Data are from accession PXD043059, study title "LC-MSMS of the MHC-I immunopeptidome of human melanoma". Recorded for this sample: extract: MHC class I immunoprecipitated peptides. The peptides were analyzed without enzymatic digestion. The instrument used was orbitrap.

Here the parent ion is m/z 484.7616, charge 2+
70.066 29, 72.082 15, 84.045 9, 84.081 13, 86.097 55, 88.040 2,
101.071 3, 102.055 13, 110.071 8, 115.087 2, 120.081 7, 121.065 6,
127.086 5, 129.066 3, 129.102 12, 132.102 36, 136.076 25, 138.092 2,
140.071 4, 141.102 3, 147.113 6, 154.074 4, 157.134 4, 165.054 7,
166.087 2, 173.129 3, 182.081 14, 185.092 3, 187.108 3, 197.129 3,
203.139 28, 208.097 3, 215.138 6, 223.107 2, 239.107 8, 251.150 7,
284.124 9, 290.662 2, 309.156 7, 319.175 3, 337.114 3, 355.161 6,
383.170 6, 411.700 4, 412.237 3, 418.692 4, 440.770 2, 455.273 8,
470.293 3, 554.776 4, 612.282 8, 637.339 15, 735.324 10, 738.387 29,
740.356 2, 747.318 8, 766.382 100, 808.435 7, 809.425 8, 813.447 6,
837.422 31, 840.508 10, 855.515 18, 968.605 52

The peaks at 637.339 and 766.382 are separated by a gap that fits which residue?
Observed difference: 129.043. Matching residue: glutamate (E). Residue mass: 129.043.

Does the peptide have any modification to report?
No, nothing to report.

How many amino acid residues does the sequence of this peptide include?
10 amino acid residues.

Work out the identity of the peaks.
y1 +L (132.102), y2 +A (203.139), b2 +SP (185.092), b4 +RA (412.237), b6++ +AP (290.662), b7 +G (637.339), b7++ (319.175), b8 +E (766.382), b9 +A (837.422), a8 (738.387), a9 (809.425), internal PGE (284.124), internal APGE (355.161), imm P (70.066), imm E-H2O (84.045), imm L/I (86.097), imm E (102.055)

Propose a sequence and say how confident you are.
SPRAAPGEAL
Certainty: 99%